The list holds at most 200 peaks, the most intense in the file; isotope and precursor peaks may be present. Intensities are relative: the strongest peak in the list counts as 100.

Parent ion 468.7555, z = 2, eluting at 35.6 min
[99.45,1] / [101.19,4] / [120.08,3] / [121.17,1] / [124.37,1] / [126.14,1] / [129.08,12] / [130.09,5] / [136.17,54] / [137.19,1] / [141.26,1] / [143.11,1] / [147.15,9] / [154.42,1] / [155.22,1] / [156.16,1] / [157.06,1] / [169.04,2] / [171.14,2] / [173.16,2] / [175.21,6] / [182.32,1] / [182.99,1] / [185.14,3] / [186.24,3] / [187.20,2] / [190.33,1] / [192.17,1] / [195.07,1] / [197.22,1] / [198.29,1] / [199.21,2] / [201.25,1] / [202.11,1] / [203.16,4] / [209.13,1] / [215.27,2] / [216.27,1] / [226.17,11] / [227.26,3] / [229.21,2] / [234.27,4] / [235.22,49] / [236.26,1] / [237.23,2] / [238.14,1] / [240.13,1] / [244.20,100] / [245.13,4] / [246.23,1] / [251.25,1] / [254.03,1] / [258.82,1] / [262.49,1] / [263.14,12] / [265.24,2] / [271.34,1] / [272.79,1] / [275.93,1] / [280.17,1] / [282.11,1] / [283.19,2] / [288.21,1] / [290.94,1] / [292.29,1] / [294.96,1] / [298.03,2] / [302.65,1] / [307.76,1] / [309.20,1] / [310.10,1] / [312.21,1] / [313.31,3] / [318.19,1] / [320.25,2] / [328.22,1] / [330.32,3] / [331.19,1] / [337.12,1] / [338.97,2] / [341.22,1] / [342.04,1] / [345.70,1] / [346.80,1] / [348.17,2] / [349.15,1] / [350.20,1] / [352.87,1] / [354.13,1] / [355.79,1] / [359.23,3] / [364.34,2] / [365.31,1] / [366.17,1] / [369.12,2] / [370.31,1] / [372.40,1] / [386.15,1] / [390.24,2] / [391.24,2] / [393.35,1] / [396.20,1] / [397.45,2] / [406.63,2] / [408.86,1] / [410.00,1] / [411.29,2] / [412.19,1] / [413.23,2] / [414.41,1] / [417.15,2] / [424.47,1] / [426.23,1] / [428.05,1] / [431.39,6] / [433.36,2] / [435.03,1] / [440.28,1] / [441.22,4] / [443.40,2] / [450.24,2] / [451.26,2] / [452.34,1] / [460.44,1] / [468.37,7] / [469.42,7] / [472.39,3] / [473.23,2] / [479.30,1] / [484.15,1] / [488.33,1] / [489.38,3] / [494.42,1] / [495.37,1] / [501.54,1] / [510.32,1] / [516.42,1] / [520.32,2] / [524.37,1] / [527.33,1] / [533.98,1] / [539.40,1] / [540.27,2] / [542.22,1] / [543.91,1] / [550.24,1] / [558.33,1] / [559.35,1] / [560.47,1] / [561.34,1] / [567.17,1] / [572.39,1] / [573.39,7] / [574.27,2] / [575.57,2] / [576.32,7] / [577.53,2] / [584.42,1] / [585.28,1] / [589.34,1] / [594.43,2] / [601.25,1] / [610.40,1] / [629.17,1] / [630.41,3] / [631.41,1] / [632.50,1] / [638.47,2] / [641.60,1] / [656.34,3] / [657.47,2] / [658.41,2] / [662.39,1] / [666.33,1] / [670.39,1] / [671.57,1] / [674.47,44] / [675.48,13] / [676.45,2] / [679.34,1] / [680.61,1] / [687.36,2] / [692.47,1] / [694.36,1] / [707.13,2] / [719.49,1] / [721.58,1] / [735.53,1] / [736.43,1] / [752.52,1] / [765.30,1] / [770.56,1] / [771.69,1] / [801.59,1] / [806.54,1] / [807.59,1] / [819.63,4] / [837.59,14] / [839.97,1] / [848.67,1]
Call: VYTTLDPK
Chance of being right: 99%
Mods: none; Intensity explained: 54%; Protein's organism: Deinococcus radiodurans; Measured neutral mass: 935.496 Da
Assigned peaks: 129.08 y1-18, 136.17 imm(Y), 147.15 y1, 226.17 y2-18, 235.22 a2, 244.20 y2, 263.14 b2, 359.23 y3, 472.39 y4, 573.39 y5, 574.27 y5 13C, 656.34 y6-18, 674.47 y6, 675.48 y6 13C, 837.59 y7

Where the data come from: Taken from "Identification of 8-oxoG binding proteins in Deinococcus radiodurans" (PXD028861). Source species: Deinococcus radiodurans R1 = ATCC 13939 = DSM 20539. The sample: strain: R1 (ATCC 13939); material: whole-cell lysate; genotype: wild type; treatment: 8-oxoG-modified RNA bait; medium: TGY; time: harvested at OD600 0.8; extract: RNA affinity pull-down eluate. Protease used: trypsin. The fragments were produced by HCD. MS2 resolution: low (0.5 m/z tolerance).